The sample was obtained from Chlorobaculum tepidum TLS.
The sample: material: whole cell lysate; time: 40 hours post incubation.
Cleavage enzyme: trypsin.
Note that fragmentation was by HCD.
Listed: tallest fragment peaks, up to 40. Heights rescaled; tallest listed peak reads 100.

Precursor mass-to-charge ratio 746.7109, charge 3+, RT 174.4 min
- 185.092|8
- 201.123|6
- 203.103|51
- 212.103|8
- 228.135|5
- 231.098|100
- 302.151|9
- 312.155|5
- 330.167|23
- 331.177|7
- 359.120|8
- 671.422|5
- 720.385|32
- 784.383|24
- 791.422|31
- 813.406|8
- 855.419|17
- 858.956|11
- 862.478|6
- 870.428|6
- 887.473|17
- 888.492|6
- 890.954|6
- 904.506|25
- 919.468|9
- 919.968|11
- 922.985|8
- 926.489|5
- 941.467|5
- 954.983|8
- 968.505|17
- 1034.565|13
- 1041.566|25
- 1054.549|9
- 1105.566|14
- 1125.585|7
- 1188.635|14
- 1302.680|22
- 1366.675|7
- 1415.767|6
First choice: TEVAGPGFINFHLAPAFFM[Oxidation]R
Match confidence: good, 90%
Modified residues: oxidation on M19
Formula: C106H152N26O26S
Intensity explained: 81%
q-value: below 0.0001
Organism: Chlorobaculum tepidum
Measured neutral mass: 2237.111 Da
Stretches of unproven order: T1-E2, P6-I9, N10-F11, P15-R20
Peak labels:
| m/z | ion |
|---|---|
| 231.098 | b2 |
| 203.103 | a2 |
| 720.385 | y6-CH4SO |
| 791.422 | y7-CH4SO |
| 904.506 | y8-CH4SO |
| 1041.566 | y9-CH4SO |
| 784.383 | y6 |
| 330.167 | b3 |
| 1302.680 | y11-CH4SO |
| 855.419 | y7 |
| 968.505 | y8 |
| 1188.635 | y10-CH4SO |
| 1105.566 | y9 |
| 858.956 | y15-CH4SO^2 |
| 919.968 | y16^2 iso1 |
| 302.151 | internal-PGF |
| 919.468 | y16^2 |
| 922.985 | y17-CH4SO^2 |
| 954.983 | y17^2 |
| 212.103 | internal-GPG |
| 1366.675 | y11 |
| 890.954 | y15^2 |
| 1415.767 | y12-CH4SO |
| 312.155 | b3-H2O |
| 228.135 | internal-IN |